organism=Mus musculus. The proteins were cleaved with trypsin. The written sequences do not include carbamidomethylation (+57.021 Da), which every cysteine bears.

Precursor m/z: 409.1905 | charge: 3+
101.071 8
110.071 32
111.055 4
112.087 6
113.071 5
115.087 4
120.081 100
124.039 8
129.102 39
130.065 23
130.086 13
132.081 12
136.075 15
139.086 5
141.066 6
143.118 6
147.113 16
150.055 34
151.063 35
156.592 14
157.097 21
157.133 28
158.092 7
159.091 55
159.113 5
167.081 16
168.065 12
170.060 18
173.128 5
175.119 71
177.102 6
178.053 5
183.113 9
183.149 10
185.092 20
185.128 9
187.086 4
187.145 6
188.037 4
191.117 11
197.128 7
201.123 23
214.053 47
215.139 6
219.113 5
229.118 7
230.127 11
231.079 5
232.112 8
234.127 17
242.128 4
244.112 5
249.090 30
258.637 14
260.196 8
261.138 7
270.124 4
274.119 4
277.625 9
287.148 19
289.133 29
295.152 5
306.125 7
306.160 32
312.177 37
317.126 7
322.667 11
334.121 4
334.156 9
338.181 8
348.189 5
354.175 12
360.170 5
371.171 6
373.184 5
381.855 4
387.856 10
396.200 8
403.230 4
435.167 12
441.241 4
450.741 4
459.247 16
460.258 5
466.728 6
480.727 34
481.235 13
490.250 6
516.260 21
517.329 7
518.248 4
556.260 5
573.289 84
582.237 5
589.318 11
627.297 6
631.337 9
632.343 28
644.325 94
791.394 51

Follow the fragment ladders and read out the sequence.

The precursor ion at m/z 409.1905 carries charge 3+, so its neutral mass is 1224.550 Da.

y ions, from the C-terminus, starting at water plus a proton (19.018):
y1 175.119: +156.101 = R
y2 312.177: +137.058 = H
y3 459.247: +147.070 = F
y 573.289: +114.042 = a mass that would fit N, or G + G
y 644.325: +71.036 = A
y 791.394: +147.069 = F
From the last y ion up to MH+: 434.16 = a gap of unknown composition

For the b series, read from the N-terminus and start from a proton (1.007):
b2 249.090: +248.083 = tentatively M(+15.99) + T, order unknown
b3 435.167: +186.077 = W
b4 582.237: +147.070 = F

From these steps alone: [gap 248.083]WFA[gap 114.042]FHR.

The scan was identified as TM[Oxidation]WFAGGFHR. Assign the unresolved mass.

Gap 248.083 -> TM[Oxidation] (248.083)
Gap 114.042 -> GG (114.043)
Peptide mass: 1224.550 Da (calculated).

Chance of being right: 0.99
Fragment matches: 175.119: y1 | 312.177: y2 | 156.592: y2 2+ | 459.247: y3 | 230.127: y3 2+ | 258.637: y4 2+ | 573.289: y5 | 287.148: y5 2+ | 644.325: y6 | 322.667: y6 2+ | 791.394: y7 | 396.200: y7 2+ | 249.090: b2 | 435.167: b3 | 582.237: b4 | 158.092: y1-NH3 | 295.152: y2-NH3 | 556.260: y5-NH3 | 627.297: y6-NH3 | 480.727: y8-NH3 2+ | 185.092: b2-CH4SO | 231.079: b2-H2O | 371.171: b3-CH4SO | 387.856: p-CH4SO 3+ | 191.117: int FA-CO | 219.113: int FA | 306.125: int M[Oxidation]W-CO | 306.160: int WF-CO | 334.121: int M[Oxidation]W | 334.156: int WF | 110.071: Imm-H | 112.087: Imm-R-NH3 | 120.081: Imm-F | 159.091: Imm-W